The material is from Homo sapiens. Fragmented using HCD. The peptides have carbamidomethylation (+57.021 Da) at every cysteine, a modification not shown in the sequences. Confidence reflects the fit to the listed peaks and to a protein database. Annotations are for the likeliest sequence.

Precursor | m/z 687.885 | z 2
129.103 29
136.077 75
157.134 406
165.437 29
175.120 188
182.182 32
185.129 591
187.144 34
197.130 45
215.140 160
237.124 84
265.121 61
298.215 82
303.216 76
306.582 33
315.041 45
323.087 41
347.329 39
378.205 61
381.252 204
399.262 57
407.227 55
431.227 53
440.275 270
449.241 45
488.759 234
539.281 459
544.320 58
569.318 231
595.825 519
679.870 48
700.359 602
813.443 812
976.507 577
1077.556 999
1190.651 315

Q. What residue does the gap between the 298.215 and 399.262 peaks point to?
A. The match is threonine (T): gap 101.047, residue mass 101.048.

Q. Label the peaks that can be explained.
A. y1 175.120 | y2 303.216 | y3 440.275 | y4 569.318 | y5 700.359 | y6 813.443 | y6(2+) 407.227 | y7 976.507 | y7(2+) 488.759 | y8 1077.556 | y8(2+) 539.281 | y9 1190.651 | y9(2+) 595.825 | b2 185.129 | b3 298.215 | b4 399.262 | b4-18 381.252 | b5-18 544.320 | a2 157.134 | IT-28 internal 187.144 | IT-18 internal 197.130 | IT internal 215.140 | TY-28 internal 237.124 | TY internal 265.121 | ITY internal 378.205 | imm(Y) 136.077

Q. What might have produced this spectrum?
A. ALITYLMEHKR (confidence 0.99)

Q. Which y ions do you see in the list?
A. y1, y2, y3, y4, y5, y6, y7, y8 and y9.